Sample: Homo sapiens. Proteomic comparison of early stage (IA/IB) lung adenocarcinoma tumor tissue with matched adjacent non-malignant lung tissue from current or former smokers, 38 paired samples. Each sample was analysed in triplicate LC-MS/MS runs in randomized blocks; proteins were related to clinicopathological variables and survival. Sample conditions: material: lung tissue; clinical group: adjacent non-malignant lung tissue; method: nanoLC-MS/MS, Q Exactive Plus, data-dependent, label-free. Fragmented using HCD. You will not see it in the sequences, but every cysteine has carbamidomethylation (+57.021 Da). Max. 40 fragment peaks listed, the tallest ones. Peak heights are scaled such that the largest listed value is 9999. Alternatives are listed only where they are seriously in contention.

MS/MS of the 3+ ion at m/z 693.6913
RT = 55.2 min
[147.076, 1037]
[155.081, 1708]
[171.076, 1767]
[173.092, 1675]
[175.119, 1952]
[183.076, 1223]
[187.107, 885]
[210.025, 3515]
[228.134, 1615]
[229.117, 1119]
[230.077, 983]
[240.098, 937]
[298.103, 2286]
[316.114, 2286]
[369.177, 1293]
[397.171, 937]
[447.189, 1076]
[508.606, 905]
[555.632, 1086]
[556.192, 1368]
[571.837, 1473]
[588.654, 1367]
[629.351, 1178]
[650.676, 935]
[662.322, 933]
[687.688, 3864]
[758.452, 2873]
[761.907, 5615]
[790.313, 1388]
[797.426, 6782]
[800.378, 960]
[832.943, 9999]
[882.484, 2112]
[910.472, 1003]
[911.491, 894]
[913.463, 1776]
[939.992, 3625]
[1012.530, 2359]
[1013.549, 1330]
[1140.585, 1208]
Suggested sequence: EADVAAHQDRIDGITIQAR [99%]
PTMs: none
Formula: C86H143N29O31
Error: +0.8 ppm
Intensity explained: 63%
Source protein: Spectrin alpha chain, non-erythrocytic 1 (SPTAN1, Q13813)
Position in protein: 724-742
Neutral mass: 2078.052 Da
Residues whose order the peaks leave open: H7-Q8, R10-D12, G13-A18
Peak assignments:
| m/z | ion |
|---|---|
| 832.943 | y15^2+ |
| 797.426 | y14^2+ |
| 761.907 | y13^2+ |
| 687.688 | precursor-18^3+ |
| 939.992 | y17^2+ |
| 758.452 | y7 |
| 298.103 | b3-18 |
| 316.114 | b3 |
| 882.484 | y16^2+ |
| 175.119 | y1 |
| 173.092 | a2 |
| 571.837 | y10^2+ |
| 588.654 | y16^3+ |
| 183.076 | b2-18 |
| 629.351 | y11^2+ |
| 229.117 | int. ID |
| 397.171 | b4-18 |
| 650.676 | y18^3+ |